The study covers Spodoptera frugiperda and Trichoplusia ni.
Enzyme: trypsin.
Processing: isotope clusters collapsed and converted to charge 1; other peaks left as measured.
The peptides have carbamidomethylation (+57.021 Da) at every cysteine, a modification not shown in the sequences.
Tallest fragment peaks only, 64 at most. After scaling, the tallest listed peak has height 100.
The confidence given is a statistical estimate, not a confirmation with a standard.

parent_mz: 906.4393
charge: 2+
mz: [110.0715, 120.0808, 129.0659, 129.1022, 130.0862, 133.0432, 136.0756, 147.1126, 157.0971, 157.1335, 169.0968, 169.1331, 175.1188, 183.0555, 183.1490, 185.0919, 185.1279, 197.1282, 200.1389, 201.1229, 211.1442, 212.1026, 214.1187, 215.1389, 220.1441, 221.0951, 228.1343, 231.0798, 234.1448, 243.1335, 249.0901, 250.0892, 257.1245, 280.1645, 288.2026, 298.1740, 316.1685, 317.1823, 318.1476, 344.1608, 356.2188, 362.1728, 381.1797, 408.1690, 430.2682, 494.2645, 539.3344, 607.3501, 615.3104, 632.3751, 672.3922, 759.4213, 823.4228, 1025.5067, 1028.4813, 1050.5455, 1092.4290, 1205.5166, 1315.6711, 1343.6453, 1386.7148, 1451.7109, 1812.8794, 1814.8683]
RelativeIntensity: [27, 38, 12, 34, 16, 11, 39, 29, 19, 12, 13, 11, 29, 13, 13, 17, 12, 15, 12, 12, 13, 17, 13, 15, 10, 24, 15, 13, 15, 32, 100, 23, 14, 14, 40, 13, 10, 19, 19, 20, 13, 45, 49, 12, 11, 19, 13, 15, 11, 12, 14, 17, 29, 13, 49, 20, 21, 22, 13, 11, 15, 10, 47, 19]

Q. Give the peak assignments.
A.
y1 +K	147.1126
y2 +S	234.1448
y3 +M(+15.99)	381.1797
y4 +I	494.2645
y5 +L	607.3501
y7 +SE	823.4228
y9 +NL	1050.5455
b2 +M(+15.99)T	249.0901
b3 +L	362.1728
y1-H2O	129.1022
y1-NH3	130.0862
y3-CH4SO	317.1823
y4-CH4SO	430.2682
y6-CH4SO	672.3922
y7-CH4SO	759.4213
y12-CH4SO	1315.6711
y13-CH4SO	1386.7148
b2-CH4SO	185.0919
b2-H2O	231.0798
b3-CH4SO	298.1740
b3-H2O	344.1608
a2	221.0951
int ELI	356.2188

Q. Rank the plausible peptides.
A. M(+15.99)TLADDVNLSELIM(+15.99)SK
Match confidence: confident

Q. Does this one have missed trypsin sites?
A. The peptide contains none.

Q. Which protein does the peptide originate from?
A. 26S proteasome regulatory subunit 4 (LOC118275905, A0A2H1W1T9, Spodoptera frugiperda), residues 371 to 386; the same sequence is also encoded elsewhere (other genes: 1).